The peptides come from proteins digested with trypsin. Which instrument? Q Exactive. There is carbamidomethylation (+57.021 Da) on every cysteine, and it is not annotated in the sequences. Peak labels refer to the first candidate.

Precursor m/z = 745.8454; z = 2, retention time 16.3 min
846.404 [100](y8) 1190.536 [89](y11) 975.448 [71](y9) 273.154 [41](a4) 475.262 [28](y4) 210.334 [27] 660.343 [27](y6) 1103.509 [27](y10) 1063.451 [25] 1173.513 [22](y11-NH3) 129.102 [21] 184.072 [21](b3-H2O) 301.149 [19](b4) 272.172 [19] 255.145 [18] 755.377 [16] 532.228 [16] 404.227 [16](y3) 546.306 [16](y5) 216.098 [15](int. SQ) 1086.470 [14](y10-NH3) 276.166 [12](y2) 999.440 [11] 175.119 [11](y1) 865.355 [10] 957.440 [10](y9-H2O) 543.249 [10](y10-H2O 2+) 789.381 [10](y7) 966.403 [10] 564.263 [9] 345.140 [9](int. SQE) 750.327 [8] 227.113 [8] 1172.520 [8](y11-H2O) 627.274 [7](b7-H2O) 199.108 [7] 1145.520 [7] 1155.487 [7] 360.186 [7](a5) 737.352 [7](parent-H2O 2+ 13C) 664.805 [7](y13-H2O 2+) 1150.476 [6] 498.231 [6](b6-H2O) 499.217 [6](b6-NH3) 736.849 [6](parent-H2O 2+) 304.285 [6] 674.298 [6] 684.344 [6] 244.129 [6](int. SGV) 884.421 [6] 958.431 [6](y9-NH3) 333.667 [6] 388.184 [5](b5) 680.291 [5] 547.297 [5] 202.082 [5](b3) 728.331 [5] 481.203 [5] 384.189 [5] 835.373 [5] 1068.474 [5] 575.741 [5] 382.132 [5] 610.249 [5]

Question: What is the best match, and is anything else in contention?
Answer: GSGVSQEGENAAQTR
Conf.: 0.99

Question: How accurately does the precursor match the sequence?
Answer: Since the calculated m/z is 745.8451, the error works out to +0.4 ppm.

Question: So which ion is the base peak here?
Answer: The signal at m/z 846.404 is annotated y8: the last 8 residues (GENAAQTR), charge 1+.

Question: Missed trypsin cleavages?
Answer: Zero missed sites.

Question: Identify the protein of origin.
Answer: Uncharacterized protein (TGGT1_268990, S7V5E2), residues 1189 to 1203.